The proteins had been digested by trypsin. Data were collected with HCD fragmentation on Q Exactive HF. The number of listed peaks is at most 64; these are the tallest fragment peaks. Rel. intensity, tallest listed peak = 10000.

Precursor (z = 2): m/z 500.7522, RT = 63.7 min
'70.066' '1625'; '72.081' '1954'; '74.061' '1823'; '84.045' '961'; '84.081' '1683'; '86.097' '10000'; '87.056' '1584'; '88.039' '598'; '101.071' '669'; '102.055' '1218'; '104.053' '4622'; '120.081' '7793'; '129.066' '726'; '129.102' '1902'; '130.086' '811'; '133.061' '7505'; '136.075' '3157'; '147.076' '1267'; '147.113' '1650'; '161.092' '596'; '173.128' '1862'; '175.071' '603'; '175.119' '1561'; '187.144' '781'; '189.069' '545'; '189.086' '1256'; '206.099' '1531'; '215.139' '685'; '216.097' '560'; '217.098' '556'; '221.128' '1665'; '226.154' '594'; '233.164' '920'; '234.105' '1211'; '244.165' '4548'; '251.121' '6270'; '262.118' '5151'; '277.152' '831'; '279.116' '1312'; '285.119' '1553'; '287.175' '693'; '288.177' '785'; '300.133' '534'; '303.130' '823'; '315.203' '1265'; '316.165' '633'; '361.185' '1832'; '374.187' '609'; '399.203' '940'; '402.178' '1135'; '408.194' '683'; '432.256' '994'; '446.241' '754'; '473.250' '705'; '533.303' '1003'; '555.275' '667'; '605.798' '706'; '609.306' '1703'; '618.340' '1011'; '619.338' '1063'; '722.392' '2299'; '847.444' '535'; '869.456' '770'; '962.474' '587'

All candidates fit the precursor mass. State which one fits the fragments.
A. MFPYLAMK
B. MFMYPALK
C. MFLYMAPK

Choose C, MFLYMAPK. The b and y ion matches total 4 for A, 4 for B and 8 for C.

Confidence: secure, 99%
Peaks accounted for: 70.066 immonium P, 84.081 immonium K-17, 86.097 immonium L/I, 104.053 immonium M, 120.081 immonium F, 129.102 y1-18, 130.086 y1-17, 136.075 immonium Y, 147.113 y1, 226.154 y2-18, 244.165 y2, 251.121 a2, 277.152 internal-LY, 279.116 b2, 315.203 y3, 374.187 b3-18, 408.194 internal-LYM, 446.241 y4, 609.306 y5, 722.392 y6, 869.456 y7